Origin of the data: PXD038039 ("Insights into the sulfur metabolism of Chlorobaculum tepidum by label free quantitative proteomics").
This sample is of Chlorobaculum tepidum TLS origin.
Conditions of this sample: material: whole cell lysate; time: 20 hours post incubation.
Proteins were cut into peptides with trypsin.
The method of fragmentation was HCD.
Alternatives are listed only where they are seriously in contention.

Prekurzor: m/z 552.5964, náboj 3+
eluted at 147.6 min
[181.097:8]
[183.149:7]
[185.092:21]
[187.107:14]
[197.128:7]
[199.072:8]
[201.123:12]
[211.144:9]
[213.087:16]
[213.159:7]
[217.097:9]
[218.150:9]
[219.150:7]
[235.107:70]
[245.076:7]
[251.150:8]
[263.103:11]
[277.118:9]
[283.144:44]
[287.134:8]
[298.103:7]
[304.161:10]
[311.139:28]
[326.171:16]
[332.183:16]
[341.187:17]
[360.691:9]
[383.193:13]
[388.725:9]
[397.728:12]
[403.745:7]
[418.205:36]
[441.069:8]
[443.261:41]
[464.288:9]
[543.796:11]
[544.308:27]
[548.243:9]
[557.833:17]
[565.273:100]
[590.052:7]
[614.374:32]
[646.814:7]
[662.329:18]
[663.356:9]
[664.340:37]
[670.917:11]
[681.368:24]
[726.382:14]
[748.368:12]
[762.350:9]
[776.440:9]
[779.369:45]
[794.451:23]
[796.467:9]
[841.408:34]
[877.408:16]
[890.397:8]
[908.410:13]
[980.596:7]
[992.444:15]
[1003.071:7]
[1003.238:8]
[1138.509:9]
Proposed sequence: DPLKM[+15.9949]FEDVFNER
Certainty: 99%
Calculated monoisotopic mass: 1654.7661 Da | Explained intensity: 39% | From protein: Heat shock protein, Hsp20 family (CT1970, Q8KB28) | Protein positions: 9-21 | Protein's organism: Chlorobaculum tepidum | Observed mass: 1654.767 Da | Residues whose order the peaks leave open: D1-P2, K4-F6, E12-R13
Ion assignments:
m/z 185.09: a2
m/z 213.09: b2
m/z 283.14: y4^2
m/z 287.13: y2-NH3
m/z 304.16: y2
m/z 326.17: b3
m/z 418.21: y3
m/z 548.24: y4-NH3
m/z 565.27: y4
m/z 664.34: y5
m/z 748.37: b6
m/z 762.35: y6-NH3
m/z 779.37: y6
m/z 877.41: b7
m/z 890.40: y7-H2O
m/z 908.41: y7
m/z 992.44: b8
m/z 1138.51: y9-CH4SO